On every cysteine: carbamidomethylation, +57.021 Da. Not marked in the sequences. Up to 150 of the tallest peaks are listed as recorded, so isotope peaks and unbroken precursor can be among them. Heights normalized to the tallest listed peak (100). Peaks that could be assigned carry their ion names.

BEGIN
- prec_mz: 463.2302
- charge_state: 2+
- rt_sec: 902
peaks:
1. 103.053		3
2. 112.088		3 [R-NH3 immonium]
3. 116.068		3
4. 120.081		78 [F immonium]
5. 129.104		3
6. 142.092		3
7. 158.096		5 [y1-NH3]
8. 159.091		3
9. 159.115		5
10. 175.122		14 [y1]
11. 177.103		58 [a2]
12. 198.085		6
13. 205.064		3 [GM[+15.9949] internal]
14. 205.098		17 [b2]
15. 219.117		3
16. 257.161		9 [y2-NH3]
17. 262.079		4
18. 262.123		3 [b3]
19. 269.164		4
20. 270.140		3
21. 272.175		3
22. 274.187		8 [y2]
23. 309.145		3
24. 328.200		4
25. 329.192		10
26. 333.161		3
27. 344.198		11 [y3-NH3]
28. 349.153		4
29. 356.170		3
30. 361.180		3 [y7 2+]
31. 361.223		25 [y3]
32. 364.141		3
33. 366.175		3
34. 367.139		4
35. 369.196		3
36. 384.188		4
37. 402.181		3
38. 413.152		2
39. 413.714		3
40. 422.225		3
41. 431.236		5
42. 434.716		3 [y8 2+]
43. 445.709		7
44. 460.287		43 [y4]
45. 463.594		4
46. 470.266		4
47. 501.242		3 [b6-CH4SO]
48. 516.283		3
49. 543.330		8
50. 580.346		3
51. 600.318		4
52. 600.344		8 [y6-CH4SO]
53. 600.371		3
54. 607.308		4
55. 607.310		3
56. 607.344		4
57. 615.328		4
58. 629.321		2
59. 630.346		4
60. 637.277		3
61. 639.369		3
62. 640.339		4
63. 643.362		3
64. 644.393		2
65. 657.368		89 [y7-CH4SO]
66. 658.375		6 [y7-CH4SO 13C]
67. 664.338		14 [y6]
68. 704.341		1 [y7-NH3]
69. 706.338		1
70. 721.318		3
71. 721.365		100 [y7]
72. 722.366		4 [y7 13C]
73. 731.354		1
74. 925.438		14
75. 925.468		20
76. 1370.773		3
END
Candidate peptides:
#1 GFGGM[+15.9949]VSVR: high
Modified residues: oxidation on M5; Chemical formula: C39H64N12O12S; Mass error: -3.1 ppm; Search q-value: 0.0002; Precursor neutral mass: 924.446 Da; Stretches of unproven order: G4-M5

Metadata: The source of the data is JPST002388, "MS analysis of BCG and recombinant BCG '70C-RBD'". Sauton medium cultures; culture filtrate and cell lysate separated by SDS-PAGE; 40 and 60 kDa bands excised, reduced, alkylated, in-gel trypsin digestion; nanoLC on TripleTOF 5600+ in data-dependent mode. Sample conditions: organism: Mycobacterium bovis BCG; medium: Sauton medium; extract: SDS-PAGE gel band, in-gel trypsin digest. Digestion enzyme: trypsin. Instrument = TripleTOF 5600.